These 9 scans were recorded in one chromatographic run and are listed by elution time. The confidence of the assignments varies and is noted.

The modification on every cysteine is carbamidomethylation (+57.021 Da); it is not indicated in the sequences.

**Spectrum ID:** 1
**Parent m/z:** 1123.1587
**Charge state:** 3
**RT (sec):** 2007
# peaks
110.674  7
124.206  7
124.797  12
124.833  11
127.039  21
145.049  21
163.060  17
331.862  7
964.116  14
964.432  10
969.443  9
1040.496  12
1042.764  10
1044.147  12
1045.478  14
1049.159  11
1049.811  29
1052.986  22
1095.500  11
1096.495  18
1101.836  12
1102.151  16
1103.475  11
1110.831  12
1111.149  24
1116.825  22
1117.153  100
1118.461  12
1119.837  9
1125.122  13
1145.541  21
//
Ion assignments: -
Rank 1: not identified

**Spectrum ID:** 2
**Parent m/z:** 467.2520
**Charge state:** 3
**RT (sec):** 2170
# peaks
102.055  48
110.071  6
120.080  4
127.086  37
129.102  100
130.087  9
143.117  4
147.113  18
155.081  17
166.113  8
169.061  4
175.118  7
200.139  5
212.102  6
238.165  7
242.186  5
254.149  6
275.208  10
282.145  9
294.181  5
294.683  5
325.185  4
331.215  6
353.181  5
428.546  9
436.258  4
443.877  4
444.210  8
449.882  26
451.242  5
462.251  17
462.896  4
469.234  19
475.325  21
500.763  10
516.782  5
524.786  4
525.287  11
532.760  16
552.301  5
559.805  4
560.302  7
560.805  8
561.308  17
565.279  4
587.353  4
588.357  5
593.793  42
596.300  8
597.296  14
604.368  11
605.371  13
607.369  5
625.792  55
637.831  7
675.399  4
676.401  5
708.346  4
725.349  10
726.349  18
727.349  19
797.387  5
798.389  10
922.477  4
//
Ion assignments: -
Rank 1: no peptide assigned

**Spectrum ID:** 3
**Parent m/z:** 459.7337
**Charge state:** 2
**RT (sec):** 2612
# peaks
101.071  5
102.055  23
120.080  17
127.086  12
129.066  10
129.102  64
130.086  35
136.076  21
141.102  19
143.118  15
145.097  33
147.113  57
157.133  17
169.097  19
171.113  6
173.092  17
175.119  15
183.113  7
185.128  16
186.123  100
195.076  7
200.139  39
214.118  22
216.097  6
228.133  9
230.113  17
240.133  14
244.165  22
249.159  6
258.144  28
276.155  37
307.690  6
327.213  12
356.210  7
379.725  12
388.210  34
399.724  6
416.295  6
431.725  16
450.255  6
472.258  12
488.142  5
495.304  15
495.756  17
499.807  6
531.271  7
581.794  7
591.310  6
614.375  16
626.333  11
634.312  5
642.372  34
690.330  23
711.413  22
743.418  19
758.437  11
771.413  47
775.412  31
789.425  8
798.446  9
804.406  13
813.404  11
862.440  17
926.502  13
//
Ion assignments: -
Rank 1: none found

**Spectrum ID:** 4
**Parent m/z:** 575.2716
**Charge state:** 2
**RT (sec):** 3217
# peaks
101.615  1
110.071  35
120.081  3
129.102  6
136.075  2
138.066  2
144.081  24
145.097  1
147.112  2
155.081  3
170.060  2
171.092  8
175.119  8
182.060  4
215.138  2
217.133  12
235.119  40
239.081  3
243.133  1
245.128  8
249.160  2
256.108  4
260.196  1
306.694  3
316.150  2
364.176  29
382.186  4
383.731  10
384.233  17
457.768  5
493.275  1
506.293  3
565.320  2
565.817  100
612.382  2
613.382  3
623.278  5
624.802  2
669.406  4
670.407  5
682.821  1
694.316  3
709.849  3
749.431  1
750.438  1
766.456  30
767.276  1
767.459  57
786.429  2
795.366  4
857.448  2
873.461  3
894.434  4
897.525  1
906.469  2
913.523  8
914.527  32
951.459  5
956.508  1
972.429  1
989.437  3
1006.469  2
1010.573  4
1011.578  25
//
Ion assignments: -
Rank 1: no confident match

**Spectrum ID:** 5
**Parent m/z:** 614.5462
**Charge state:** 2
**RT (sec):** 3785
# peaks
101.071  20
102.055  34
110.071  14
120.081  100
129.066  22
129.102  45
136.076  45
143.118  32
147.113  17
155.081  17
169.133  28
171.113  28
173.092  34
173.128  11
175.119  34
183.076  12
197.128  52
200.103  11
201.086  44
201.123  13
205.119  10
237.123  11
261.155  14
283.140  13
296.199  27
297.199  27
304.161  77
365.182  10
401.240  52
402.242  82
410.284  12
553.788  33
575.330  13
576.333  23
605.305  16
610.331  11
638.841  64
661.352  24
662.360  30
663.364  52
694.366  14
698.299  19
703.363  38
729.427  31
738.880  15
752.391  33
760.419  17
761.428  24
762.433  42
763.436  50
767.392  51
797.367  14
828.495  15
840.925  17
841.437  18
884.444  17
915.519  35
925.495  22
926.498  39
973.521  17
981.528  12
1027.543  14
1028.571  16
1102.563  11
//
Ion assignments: -
Rank 1: unidentified

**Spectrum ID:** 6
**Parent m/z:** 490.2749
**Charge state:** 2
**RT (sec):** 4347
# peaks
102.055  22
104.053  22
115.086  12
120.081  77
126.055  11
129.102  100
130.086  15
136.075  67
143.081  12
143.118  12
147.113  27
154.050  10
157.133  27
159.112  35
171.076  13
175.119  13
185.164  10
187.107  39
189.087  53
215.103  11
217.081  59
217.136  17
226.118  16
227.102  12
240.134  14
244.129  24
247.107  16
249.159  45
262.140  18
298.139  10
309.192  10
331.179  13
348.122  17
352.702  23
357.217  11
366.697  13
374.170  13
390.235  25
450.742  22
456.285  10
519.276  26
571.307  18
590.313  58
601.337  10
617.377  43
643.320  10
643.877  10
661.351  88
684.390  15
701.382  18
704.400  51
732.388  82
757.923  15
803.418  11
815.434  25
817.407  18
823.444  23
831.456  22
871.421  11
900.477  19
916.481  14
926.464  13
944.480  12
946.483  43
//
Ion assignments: -
Rank 1: not identified
Some peaks fit a peptide that may have been co-isolated: VSEMIDKLVDVAAAEKDK (4+, m/z 491.01): y(1) 147.113, b(2) 187.107, y(2) 262.140, y(3) 390.235, y(4) 519.276, y(5) 590.313, y(6) 661.351, y(7) 732.388, y(8) 831.456, b(8) 916.481, y(9) 946.483

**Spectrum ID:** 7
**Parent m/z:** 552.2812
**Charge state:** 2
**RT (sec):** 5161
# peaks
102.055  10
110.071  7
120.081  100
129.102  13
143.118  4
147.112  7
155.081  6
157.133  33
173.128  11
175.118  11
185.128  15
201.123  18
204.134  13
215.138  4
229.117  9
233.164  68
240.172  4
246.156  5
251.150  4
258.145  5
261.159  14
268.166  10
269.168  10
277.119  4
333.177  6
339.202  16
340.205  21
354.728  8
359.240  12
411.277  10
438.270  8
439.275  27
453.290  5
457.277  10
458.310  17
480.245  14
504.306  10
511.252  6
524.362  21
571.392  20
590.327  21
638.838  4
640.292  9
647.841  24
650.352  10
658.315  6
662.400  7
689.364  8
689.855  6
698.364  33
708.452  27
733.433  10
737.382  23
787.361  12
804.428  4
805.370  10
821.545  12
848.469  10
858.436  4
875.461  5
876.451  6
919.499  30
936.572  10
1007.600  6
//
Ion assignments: -
Rank 1: unidentified
Some peaks fit a peptide that may have been co-isolated: EGDKVEFLSGIFEGK (3+, m/z 552.28): y(1) 147.112, y(2) 204.134, y(3) 333.177, y(4) 480.245, y(6) 650.352, y(7) 737.382, b(7) 805.370

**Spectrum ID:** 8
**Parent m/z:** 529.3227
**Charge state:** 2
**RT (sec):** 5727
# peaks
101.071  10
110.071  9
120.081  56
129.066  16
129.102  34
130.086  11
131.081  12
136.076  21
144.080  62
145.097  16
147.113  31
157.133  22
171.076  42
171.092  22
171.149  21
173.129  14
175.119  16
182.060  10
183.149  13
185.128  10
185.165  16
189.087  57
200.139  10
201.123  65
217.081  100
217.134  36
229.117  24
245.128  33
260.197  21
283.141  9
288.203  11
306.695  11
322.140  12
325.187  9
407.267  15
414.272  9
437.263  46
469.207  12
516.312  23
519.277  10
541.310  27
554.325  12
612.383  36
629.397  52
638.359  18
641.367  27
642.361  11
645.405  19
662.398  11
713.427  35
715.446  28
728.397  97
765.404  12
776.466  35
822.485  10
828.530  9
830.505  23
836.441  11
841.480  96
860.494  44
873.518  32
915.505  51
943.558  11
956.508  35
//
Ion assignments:
* 175.119 = y(1) +R
* 288.203 = y(2) +L
* 516.312 = y(4) +VE
* 629.397 = y(5) +I
* 776.466 = y(6) +F
* 873.518 = y(7) +P
* 437.263 = y(7)^2+
* 185.128 = b(2) +AL
* 157.133 = a(2)
* 120.081 = immonium F
Rank 1: ALPFIVELR
Conf.: very likely, 90%
Backbone bonds with an ion: 6 of 8
Another precursor seems to contribute: TDLSSFFLK (2+, m/z 529.28): y(1) 147.113, b(2) 217.081, y(2) 260.197, y(3) 407.267, y(5) 641.367, y(6) 728.397, y(7) 841.480, y(8) 956.508

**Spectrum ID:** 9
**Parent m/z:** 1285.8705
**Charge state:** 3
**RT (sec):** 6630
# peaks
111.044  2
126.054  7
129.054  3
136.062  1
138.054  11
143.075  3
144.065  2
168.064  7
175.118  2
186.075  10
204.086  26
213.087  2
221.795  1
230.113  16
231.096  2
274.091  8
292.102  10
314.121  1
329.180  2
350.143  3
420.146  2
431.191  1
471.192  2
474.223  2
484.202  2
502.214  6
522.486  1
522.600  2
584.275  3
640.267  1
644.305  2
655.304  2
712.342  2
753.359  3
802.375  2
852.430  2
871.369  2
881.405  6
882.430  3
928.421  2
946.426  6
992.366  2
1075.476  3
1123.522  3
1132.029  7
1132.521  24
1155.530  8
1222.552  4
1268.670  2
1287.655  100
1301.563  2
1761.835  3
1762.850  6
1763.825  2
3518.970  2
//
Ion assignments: -
Rank 1: not identified

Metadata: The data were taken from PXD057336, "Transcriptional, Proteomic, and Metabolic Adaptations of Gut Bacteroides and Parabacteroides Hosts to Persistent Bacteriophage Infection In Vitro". Digestion protease: trypsin. Instrument: Orbitrap Exploris 480 (fragmentation by HCD).